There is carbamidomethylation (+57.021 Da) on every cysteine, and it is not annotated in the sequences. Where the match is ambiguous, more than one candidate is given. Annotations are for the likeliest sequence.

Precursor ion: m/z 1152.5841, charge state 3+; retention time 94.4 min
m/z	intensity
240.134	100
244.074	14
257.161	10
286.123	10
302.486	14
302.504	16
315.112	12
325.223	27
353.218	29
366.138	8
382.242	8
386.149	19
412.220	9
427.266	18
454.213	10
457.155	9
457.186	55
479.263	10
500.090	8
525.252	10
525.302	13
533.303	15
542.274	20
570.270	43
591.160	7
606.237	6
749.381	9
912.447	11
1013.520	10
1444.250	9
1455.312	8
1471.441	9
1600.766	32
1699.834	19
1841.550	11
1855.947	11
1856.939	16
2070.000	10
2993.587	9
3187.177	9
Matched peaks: y4 (533.303), y6 (749.381), y7 (912.447), y14 (1600.766), y15 (1699.834), b3 (315.112), b4 (386.149), b5 (457.186), b6 (570.270), b18 (1855.947), a6 (542.274), PAA internal (240.134), PAAL internal (353.218), PLSN internal (412.220), PLSNL internal (525.302), b18 M+1 (1856.939)
Potential peptides:
1. GCPAALPLSNLYETLGVVGSTTTQLYTDRTEK | 90%
Chemical formula: C150H243N39O52S
Bonds covered: 9 of 31
From protein: Transforming growth factor-beta-induced protein ig-h3 (TGFBI, Q15582)
Species: Homo sapiens

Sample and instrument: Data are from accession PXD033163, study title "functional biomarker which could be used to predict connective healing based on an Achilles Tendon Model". Taxonomy: Homo sapiens. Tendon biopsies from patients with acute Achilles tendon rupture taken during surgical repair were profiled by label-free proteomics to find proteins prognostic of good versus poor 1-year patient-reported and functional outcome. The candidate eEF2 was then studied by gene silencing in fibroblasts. Sample details: material: Achilles tendon biopsy; clinical group: acute Achilles tendon rupture; method: C18 nanoLC, Q Exactive HF, data-dependent HCD. Digest: trypsin. Fragmentation mode: HCD.